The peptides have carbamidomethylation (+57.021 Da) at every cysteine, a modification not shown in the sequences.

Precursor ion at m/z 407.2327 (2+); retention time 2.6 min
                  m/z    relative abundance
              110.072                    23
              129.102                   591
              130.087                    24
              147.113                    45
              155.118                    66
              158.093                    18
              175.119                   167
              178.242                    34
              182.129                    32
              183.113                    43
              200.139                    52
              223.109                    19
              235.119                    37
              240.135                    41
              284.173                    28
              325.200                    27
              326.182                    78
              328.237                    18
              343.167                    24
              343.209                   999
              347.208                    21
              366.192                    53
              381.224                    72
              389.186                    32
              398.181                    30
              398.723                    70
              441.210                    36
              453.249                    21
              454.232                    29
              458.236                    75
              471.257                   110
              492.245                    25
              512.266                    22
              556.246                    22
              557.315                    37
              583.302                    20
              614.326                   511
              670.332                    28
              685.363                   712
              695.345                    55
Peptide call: KAGVDPAR (0.99)
Modifications: none
Molecular formula: C34H60N12O11
Monoisotopic mass: 812.4505 Da
Error: +0.5 ppm
Matched intensity: 69%
Bonds covered: 5 of 7
Neutral mass: 812.451 Da
Peak identities:
175.119 y1
343.209 y3
458.236 y4
614.326 y6
685.363 y7
200.139 b2
471.257 b5
158.093 y1-NH3
325.200 y3-H2O
326.182 y3-NH3
441.210 y4-NH3
182.129 b2-H2O
183.113 b2-NH3
240.135 b3-NH3
453.249 b5-H2O
454.232 b5-NH3
398.723 parent-NH3^2
Apparently also in the isolation window: GSSAMPHK/2 at m/z 407.70, with y1 147.113, y2 284.173, y3 381.224, y4 512.266, y5 583.302, y6 670.332

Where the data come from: Organism: Moorella thermoacetica ATCC 39073. Sample conditions: strain: ATCC 39073. Digestion: trypsin. The instrument was Orbitrap Fusion Lumos, and the fragmentation method was HCD.